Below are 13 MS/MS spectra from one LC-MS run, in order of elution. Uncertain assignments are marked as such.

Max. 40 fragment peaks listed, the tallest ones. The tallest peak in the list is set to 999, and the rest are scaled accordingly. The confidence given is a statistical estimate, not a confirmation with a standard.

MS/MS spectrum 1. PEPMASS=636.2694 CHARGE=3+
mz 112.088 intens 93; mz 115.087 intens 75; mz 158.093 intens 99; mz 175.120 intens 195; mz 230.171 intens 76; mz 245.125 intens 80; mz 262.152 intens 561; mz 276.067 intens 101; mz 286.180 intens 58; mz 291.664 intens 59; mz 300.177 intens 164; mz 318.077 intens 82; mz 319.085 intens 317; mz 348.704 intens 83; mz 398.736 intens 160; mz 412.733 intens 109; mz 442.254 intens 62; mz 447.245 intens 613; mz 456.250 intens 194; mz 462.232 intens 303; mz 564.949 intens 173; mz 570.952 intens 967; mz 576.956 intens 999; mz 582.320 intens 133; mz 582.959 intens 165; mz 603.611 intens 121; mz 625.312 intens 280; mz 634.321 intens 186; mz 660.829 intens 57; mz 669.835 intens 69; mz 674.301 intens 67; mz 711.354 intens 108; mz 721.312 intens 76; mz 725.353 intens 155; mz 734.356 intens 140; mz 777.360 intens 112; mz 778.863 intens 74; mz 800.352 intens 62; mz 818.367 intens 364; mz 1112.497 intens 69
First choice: [+229.1629]-S[+79.9663]GSRPQS[+79.9663]PSGDAESR (60%); else [+229.1629]-SGS[+79.9663]RPQS[+79.9663]PSGDAESR (40%)
Peak labels (first sequence): 175.120 = y1; 262.152 = y2; 462.232 = y4; 721.312 = y7; 818.367 = y8; 158.093 = y1-NH3; 245.125 = y2-NH3; 800.352 = y8-H2O; 1112.497 = y11-H3PO4; 300.177 = b4-H3PO4^2; 348.704 = b5-H3PO4^2; 412.733 = b6-H3PO4^2; 674.301 = b11-H3PO4^2; 603.611 = p-H3PO4^3; 112.088 = imm. R-NH3; 230.171 = whole tag

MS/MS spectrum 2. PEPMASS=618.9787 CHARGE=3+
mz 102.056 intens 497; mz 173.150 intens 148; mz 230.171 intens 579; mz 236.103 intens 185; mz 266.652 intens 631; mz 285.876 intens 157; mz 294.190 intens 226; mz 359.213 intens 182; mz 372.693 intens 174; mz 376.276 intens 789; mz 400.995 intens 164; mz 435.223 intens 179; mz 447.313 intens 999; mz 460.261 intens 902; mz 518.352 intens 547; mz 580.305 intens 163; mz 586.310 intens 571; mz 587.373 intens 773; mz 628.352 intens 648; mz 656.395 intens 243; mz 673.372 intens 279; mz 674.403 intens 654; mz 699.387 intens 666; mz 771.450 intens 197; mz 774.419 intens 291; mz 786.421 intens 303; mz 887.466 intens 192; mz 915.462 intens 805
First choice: [+229.1629]-ETPAASEAPSS[+79.9663]AAK[+229.1629] (95%)
Peak labels: 376.276 = y1; 447.313 = y2; 518.352 = y3; 435.223 = y6^2; 359.213 = b1; 460.261 = b2; 628.352 = b4; 699.387 = b5; 786.421 = b6; 915.462 = b7; 587.373 = y4-H3PO4; 294.190 = y4-H3PO4^2; 674.403 = y5-H3PO4; 771.450 = y6-H3PO4; 887.466 = a7; 102.056 = imm. E; 230.171 = whole tag

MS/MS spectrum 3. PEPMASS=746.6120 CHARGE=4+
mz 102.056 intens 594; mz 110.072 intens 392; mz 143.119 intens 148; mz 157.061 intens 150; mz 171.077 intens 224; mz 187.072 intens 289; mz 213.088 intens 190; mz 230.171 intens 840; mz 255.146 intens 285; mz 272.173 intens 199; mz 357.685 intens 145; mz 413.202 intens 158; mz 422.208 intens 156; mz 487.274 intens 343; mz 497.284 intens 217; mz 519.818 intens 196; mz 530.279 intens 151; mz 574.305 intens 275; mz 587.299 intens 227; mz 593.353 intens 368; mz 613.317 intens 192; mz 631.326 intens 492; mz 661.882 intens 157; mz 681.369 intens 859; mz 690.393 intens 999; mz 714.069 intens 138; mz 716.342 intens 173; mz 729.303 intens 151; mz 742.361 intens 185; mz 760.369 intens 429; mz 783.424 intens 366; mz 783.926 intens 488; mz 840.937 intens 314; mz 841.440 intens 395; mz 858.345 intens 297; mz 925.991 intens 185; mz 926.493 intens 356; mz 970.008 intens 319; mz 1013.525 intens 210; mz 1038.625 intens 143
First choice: [+229.1629]-ST[+79.9663]SSGETSSGLDADGHFK[+229.1629]PSPQPR (35%); else [+229.1629]-S[+79.9663]TSSGETSSGLDADGHFK[+229.1629]PSPQPR (35%); else [+229.1629]-STS[+79.9663]SGETSSGLDADGHFK[+229.1629]PSPQPR (25%); else [+229.1629]-STSS[+79.9663]GETSSGLDADGHFK[+229.1629]PSPQPR (10%)
Peak labels (first sequence): 272.173 = y2; 497.284 = y4; 681.369 = y6; 1038.625 = y7; 519.818 = y7^2; 593.353 = y8^2; 661.882 = y9^2; 690.393 = y10^2; 783.424 = y12^2; 840.937 = y13^2; 925.991 = y15^2; 729.303 = b5; 858.345 = b6; 255.146 = y2-NH3; 487.274 = b3-H3PO4; 574.305 = b4-H3PO4; 631.326 = b5-H3PO4; 760.369 = b6-H3PO4; 742.361 = p-NH3^4; 187.072 = int. GE; 102.056 = imm. E; 110.072 = imm. H; 230.171 = whole tag; 783.926 = y12^2+i; 841.440 = y13^2+i; 926.493 = y15^2+i

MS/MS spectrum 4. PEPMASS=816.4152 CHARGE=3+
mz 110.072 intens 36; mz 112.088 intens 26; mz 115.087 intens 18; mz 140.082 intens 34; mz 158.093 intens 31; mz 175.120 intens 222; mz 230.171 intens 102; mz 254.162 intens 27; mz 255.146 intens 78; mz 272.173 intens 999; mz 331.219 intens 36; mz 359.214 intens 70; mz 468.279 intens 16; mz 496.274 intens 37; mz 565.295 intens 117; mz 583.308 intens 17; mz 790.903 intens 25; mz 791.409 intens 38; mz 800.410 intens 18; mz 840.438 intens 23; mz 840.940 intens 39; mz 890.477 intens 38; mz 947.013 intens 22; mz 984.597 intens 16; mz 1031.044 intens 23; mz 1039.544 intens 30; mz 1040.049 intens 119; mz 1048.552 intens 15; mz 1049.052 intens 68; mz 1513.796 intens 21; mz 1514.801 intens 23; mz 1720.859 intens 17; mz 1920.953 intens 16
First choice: [+229.1629]-EHSPSES[+79.9663]EK[+229.1629]EVVIADPR (50%); else [+229.1629]-EHSPS[+79.9663]ESEK[+229.1629]EVVIADPR (35%); else [+229.1629]-EHS[+79.9663]PSESEK[+229.1629]EVVIADPR (15%)
Peak labels (first sequence): 175.120 = y1; 272.173 = y2; 359.214 = b1; 496.274 = b2; 583.308 = b3; 158.093 = y1-NH3; 254.162 = y2-H2O; 255.146 = y2-NH3; 565.295 = b3-H2O; 790.903 = b10-H3PO4^2; 840.438 = b11-H3PO4^2; 1039.544 = b15-H3PO4^2; 331.219 = a1; 468.279 = a2; 110.072 = imm. H; 112.088 = imm. R-NH3; 230.171 = whole tag; 791.409 = b10-H3PO4^2+i; 840.940 = b11-H3PO4^2+i

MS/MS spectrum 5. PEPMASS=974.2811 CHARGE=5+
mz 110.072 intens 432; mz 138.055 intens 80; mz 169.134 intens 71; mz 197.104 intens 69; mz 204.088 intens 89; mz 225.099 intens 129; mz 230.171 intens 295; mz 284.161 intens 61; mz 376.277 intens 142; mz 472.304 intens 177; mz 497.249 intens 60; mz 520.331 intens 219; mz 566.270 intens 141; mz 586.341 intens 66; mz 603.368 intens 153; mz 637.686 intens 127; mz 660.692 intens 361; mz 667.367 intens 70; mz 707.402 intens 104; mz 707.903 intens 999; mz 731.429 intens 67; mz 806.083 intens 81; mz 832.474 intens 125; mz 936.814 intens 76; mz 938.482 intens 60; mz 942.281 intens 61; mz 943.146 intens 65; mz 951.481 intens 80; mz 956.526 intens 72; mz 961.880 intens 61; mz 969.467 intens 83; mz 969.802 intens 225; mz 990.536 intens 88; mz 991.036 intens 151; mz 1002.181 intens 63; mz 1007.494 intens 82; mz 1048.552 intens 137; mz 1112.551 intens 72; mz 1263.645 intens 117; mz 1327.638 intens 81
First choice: [+229.1629]-NIEK[+229.1629]PTGTDPAGRDS[+79.9663]PIQSC[+57.0215]QDLTPVSHSQSETQM[+15.9949]GSK[+229.1629] (75%); else [+229.1629]-NIEK[+229.1629]PTGTDPAGRDSPIQSC[+57.0215]QDLT[+79.9663]PVSHSQSETQM[+15.9949]GSK[+229.1629] (5%); else something unlisted (20%)
Peak labels (first sequence): 376.277 = y1; 520.331 = y3; 667.367 = y4; 1112.551 = y8; 1327.638 = y10; 586.341 = b3; 472.304 = b4^2; 707.903 = b9^2; 637.686 = b14^3; 806.083 = b18^3; 969.467 = b22^3; 603.368 = y4-CH4SO; 731.429 = y5-CH4SO; 832.474 = y6-CH4SO; 1048.552 = y8-CH4SO; 1263.645 = y10-CH4SO; 990.536 = b15-H3PO4^2; 197.104 = int. SH-CO; 225.099 = int. SH; 284.161 = int. PVS; 497.249 = int. PAGRD; 110.072 = imm. H; 230.171 = whole tag; 969.802 = b22^3+i; 991.036 = b15-H3PO4^2+i

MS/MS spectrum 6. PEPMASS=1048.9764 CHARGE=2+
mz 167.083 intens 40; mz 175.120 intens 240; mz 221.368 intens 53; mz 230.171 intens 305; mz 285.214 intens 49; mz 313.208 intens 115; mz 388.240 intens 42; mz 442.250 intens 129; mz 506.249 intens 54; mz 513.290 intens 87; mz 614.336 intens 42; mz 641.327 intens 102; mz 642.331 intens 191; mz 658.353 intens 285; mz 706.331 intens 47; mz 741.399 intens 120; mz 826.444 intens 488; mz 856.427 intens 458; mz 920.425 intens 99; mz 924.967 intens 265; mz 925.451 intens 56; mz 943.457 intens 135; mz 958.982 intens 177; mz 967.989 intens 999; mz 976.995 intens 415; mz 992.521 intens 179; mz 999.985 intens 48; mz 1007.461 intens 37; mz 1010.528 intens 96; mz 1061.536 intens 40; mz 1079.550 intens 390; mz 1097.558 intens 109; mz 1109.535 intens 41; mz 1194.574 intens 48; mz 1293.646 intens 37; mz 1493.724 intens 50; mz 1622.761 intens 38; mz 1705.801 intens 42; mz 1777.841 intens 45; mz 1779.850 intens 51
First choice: [+229.1629]-M[+15.9949]EAEVDS[+79.9663]PSPAPSLGER (55%); else [+229.1629]-M[+15.9949]EAEVDSPS[+79.9663]PAPSLGER (40%)
Peak labels (first sequence): 175.120 = y1; 658.353 = y6; 826.444 = y8; 1010.528 = y10; 506.249 = b2; 706.331 = b4; 920.425 = b6; 641.327 = y6-NH3; 992.521 = y10-H2O; 1079.550 = y11-H3PO4; 1194.574 = y12-H3PO4; 1293.646 = y13-H3PO4; 1493.724 = y15-H3PO4; 1622.761 = y16-H3PO4; 442.250 = b2-CH4SO; 513.290 = b3-CH4SO; 642.331 = b4-CH4SO; 741.399 = b5-CH4SO; 856.427 = b6-CH4SO; 999.985 = p-H3PO4^2; 230.171 = whole tag

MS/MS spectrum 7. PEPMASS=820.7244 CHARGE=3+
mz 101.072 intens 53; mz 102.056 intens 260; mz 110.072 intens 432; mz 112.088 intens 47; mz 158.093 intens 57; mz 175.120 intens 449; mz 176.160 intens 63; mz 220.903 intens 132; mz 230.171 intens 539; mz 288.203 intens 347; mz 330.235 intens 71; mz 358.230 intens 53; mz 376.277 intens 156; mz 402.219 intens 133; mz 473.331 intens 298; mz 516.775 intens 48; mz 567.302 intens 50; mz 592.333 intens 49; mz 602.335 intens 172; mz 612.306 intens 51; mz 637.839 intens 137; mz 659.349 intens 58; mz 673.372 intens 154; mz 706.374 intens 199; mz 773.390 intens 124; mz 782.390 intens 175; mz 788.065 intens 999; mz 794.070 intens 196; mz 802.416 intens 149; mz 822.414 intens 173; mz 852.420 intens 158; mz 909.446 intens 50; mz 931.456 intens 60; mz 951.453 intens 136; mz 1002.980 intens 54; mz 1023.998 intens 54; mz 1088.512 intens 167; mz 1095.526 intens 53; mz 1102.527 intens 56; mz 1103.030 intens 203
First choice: [+229.1629]-QSFNS[+79.9663]RETLHEYNQELR (55%); else [+229.1629]-QSFNSRET[+79.9663]LHEYNQELR (40%)
Peak labels (first sequence): 175.120 = y1; 288.203 = y2; 659.349 = y5; 822.414 = y6; 951.453 = y7; 1088.512 = y8; 358.230 = b1; 592.333 = b3; 706.374 = b4; 158.093 = y1-NH3; 1002.980 = y16-H3PO4^2; 637.839 = b9-H3PO4^2; 852.420 = b12-H3PO4^2; 909.446 = b13-H3PO4^2; 330.235 = a1; 788.065 = p-H3PO4^3; 101.072 = imm. Q; 102.056 = imm. E; 110.072 = imm. H; 112.088 = imm. R-NH3; 230.171 = whole tag

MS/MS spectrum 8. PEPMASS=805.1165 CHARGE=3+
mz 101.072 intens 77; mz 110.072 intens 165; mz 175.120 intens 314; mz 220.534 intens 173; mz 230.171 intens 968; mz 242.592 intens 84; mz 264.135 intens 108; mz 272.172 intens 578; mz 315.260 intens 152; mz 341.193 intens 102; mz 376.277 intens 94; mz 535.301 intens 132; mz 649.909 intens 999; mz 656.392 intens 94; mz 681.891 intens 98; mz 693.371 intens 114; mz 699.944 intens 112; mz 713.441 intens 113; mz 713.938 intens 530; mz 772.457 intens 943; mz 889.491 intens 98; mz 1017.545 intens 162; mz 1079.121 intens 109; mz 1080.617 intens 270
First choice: [+229.1629]-ILQEK[+229.1629]LDQPVSAPPS[+79.9663]PR (99%)
Peak labels: 175.120 = y1; 272.172 = y2; 713.441 = b4; 649.909 = b7^2; 713.938 = b8^2; 341.193 = y3-H3PO4; 535.301 = y5-H3PO4; 693.371 = y7-H3PO4; 889.491 = y9-H3PO4; 1017.545 = y10-H3PO4; 315.260 = a1; 772.457 = p-H3PO4^3; 101.072 = imm. Q; 230.171 = whole tag

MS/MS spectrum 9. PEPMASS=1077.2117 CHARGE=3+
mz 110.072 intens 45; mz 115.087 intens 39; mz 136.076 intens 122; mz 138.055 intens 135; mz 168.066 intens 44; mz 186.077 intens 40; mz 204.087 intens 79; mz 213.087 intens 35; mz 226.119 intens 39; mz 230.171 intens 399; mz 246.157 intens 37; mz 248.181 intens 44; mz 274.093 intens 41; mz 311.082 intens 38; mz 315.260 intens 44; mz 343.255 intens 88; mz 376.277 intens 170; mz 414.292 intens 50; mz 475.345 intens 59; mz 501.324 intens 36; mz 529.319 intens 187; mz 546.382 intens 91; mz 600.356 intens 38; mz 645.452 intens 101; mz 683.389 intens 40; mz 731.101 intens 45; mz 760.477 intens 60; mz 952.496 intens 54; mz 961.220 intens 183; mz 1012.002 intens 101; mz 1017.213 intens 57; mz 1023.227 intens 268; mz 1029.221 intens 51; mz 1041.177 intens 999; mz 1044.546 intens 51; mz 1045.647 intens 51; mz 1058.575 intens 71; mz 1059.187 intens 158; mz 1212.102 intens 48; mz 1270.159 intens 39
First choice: [+229.1629]-LADAM[+15.9949]AES[+79.9663]PSRDVVGSGTDTALDVAVK[+229.1629] (85%); else something unlisted (15%)
Peak labels: 376.277 = y1; 475.345 = y2; 546.382 = y3; 645.452 = y4; 760.477 = y5; 1045.647 = y8; 1058.575 = y19^2; 343.255 = b1; 414.292 = b2; 529.319 = b3; 600.356 = b4; 683.389 = b5-CH4SO; 315.260 = a1; 501.324 = a3; 1044.546 = p-H3PO4^3; 230.171 = whole tag

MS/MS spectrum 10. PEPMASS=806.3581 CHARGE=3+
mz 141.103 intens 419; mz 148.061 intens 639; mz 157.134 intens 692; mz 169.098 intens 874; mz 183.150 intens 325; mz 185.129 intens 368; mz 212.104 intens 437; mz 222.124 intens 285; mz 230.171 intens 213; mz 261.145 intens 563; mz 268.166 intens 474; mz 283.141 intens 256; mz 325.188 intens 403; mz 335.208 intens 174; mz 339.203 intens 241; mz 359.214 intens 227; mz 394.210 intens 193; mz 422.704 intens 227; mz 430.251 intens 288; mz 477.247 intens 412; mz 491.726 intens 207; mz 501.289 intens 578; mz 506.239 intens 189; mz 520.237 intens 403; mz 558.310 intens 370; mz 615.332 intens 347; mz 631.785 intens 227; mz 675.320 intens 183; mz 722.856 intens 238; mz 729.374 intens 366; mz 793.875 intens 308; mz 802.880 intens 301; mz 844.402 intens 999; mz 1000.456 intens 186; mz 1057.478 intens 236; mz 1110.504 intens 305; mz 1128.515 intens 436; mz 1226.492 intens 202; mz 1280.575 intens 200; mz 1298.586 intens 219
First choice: [+229.1629]-EAAGGNDS[+79.9663]SGATS[+79.9663]PINPAVALE (50%); else [+229.1629]-EAAGGNDSS[+79.9663]GATS[+79.9663]PINPAVALE (45%)
Peak labels (first sequence): 148.061 = y1; 261.145 = y2; 359.214 = b1; 430.251 = b2; 501.289 = b3; 558.310 = b4; 615.332 = b5; 729.374 = b6; 844.402 = b7; 1226.492 = b11; 1000.456 = b9-H3PO4; 1057.478 = b10-H3PO4; 1128.515 = b11-H3PO4; 268.166 = int. PAV; 283.141 = int. NPA; 325.188 = int. PIN; 339.203 = int. PAVA; 230.171 = whole tag

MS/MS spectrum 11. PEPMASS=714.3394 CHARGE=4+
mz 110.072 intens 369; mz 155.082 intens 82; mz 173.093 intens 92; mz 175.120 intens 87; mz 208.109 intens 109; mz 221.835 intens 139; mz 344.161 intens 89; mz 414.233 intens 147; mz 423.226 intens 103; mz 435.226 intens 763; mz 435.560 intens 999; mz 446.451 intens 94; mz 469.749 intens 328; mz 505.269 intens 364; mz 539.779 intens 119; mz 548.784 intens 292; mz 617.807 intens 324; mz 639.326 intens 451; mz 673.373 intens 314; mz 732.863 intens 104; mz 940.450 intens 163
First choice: [+229.1629]-ETAAAHQASSS[+79.9663]PPIDAATAEPYGFR (70%); else [+229.1629]-ETAAAHQASS[+79.9663]SPPIDAATAEPYGFR (15%); else something unlisted (15%)
Peak labels (first sequence): 175.120 = y1; 639.326 = y5; 940.450 = y8; 673.373 = b5; 469.749 = b7^2; 505.269 = b8^2; 548.784 = b9^2; 539.779 = b9-H2O^2; 155.082 = int. TA-H2O; 173.093 = int. TA; 423.226 = int. PPID; 110.072 = imm. H

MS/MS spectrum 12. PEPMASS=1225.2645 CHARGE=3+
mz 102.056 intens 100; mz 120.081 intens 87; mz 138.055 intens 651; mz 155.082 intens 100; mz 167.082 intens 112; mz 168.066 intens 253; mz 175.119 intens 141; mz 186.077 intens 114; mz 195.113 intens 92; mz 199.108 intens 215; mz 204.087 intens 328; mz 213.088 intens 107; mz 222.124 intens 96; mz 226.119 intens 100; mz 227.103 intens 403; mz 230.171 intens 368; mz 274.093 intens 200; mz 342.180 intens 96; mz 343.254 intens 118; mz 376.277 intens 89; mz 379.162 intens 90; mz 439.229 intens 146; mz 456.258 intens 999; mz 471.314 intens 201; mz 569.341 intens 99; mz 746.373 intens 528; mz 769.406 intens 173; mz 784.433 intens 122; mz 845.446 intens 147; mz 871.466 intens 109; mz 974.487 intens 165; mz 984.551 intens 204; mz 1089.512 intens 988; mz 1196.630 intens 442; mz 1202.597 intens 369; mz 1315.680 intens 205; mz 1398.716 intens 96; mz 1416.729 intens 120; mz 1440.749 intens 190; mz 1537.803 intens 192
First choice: [+229.1629]-LQC[+57.0215]DVEDIITPEPETS[+79.9663]PPFPDLSSQLPPSR (85%); else [+229.1629]-LQC[+57.0215]DVEDIITPEPET[+79.9663]SPPFPDLSSQLPPSR (10%)
Peak labels (first sequence): 175.119 = y1; 456.258 = y4; 569.341 = y5; 784.433 = y7; 871.466 = y8; 984.551 = y9; 1196.630 = y11; 1440.749 = y13; 1537.803 = y14; 769.406 = y14^2; 343.254 = b1; 471.314 = b2; 746.373 = b4; 845.446 = b5; 974.487 = b6; 1089.512 = b7; 1202.597 = b8; 1315.680 = b9; 1416.729 = b10; 342.180 = y3-NH3; 439.229 = y4-NH3; 1398.716 = b10-H2O; 195.113 = int. PP; 199.108 = int. TP; 213.088 = int. PD; 227.103 = int. PE; 102.056 = imm. E; 120.081 = imm. F; 230.171 = whole tag

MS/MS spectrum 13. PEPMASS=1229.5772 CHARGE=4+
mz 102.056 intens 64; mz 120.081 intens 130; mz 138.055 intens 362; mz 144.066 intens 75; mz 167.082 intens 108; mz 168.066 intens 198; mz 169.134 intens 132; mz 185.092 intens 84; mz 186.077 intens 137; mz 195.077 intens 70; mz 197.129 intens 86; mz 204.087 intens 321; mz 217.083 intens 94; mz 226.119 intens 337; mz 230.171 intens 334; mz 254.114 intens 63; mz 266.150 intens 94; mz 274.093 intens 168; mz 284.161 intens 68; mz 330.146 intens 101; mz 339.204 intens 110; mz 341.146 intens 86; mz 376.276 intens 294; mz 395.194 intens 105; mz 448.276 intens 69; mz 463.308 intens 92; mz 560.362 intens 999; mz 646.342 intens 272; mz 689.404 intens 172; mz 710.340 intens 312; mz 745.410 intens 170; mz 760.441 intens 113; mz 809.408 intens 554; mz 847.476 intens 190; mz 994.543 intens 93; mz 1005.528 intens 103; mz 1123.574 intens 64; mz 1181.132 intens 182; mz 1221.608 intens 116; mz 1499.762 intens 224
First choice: [+229.1629]-FAM[+15.9949]DVPVSELAETDENSDPQIIS[+79.9663]PYENVPSSSFFSAEPSK[+229.1629] (60%); else [+229.1629]-FAM[+15.9949]DVPVSELAETDENS[+79.9663]DPQIISPYENVPSSSFFSAEPSK[+229.1629] (15%); else [+229.1629]-FAM[+15.9949]DVPVSELAET[+79.9663]DENSDPQIISPYENVPSSSFFSAEPSK[+229.1629] (10%); else something unlisted (15%)
Peak labels (first sequence): 376.276 = y1; 463.308 = y2; 560.362 = y3; 689.404 = y4; 760.441 = y5; 847.476 = y6; 994.543 = y7; 1499.762 = y12; 448.276 = b2; 710.340 = b4; 809.408 = b5; 1005.528 = b7; 1221.608 = b9; 646.342 = b4-CH4SO; 745.410 = b5-CH4SO; 167.082 = int. PS-H2O; 169.134 = int. VP-CO; 185.092 = int. PS; 197.129 = int. VP; 217.083 = int. SE; 226.119 = int. PQ; 266.150 = int. PVS-H2O; 284.161 = int. PVS; 339.204 = int. PQI; 341.146 = int. DPQ; 102.056 = imm. E; 120.081 = imm. F; 230.171 = whole tag

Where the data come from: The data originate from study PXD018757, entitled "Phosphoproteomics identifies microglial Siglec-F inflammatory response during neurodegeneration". Sample: Mus musculus. Conditions of this sample: method: TMT labelled, phosphopeptide enrichment, LC-MS/MS. The sample was digested using trypsin. For these spectra the fragmentation method was HCD.